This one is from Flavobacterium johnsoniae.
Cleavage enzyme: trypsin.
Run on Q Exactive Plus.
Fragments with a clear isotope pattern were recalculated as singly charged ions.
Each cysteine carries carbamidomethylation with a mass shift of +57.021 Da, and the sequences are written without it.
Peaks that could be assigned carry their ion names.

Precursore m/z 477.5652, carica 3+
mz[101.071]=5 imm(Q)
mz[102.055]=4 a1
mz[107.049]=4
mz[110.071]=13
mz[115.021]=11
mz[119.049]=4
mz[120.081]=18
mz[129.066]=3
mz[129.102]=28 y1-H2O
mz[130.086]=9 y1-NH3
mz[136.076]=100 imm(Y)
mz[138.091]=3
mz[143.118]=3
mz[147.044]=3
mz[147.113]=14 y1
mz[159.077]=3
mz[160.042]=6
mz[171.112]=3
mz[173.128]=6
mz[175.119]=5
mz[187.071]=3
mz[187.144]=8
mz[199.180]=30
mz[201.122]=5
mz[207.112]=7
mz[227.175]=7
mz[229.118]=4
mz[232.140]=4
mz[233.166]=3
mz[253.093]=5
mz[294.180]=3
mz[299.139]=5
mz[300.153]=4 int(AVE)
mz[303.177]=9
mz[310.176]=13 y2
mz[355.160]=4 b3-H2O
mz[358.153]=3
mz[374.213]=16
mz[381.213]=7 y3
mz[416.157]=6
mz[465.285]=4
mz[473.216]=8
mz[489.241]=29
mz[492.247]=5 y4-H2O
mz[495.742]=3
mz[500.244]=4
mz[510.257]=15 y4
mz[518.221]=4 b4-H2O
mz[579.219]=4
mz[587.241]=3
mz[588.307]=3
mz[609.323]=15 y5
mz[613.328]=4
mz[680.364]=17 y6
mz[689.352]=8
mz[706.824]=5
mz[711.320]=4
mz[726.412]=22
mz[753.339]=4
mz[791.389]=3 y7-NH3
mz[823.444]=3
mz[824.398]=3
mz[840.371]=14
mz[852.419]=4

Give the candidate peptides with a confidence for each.
#1 EKDYSQAVEAYK (very high)